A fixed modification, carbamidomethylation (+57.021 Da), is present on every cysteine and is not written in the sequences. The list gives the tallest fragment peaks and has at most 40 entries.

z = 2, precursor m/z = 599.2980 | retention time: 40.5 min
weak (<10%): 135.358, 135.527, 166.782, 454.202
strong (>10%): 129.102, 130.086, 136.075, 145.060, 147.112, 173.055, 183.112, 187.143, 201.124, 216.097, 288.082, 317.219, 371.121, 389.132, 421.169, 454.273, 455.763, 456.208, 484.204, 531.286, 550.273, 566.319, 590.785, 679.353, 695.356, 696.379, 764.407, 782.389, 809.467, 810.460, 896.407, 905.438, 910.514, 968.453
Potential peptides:
1) DGDTLNQHGIK, confident, 99%
Modifications: none
Monoisotopic mass: 1196.5786 Da
Matched intensity: 59%
Protein match: Ubiquilin-4 (UBQLN4, Q9NRR5)
Location: 63-73
Species: Homo sapiens
Ion assignments: {"129.10": "y1-H2O", "130.09": "y1-NH3", "145.06": "a2", "147.11": "y1", "173.06": "b2", "288.08": "b3", "317.22": "y3", "371.12": "b4-H2O", "389.13": "b4", "454.27": "y4", "455.76": "y8++", "484.20": "b5-H2O", "590.79": "precursor-NH3++", "679.35": "y6-NH3", "696.38": "y6", "809.47": "y7", "910.51": "y8"}

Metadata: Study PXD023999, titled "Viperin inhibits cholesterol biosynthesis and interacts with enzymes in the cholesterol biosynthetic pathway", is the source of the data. Taxon: Homo sapiens. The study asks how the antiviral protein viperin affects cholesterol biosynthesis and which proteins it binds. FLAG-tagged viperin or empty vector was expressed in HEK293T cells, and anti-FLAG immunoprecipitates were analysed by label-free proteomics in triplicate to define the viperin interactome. The protease here was trypsin. Fragment spectra were generated by HCD and measured on Orbitrap Fusion.